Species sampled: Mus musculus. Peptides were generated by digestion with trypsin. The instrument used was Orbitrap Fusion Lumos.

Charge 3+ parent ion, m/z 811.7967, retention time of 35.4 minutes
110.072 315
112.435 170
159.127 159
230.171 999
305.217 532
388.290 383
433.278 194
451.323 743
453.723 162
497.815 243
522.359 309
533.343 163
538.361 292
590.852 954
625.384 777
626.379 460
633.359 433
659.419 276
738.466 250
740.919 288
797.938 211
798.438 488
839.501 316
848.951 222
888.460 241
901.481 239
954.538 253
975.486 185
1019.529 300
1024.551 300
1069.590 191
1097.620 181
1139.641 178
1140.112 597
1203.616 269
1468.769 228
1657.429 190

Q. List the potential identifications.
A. [+304.2071]-QK[+304.2071]EADAIDDTLSSK[+304.2071], 0.99

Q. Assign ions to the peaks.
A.
305.217: cleaved tag
433.278: b1
451.323: y1
497.815: b3^2+
533.343: b4^2+
538.361: y2
590.852: b5^2+
625.384: y3
626.379: b6^2+
738.466: y4
797.938: b9^2+
839.501: y5
954.538: y6
1069.590: y7

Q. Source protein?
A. Disheveled-associated activator of morphogenesis 1 (Daam1, Q8BPM0), residues 665 to 678.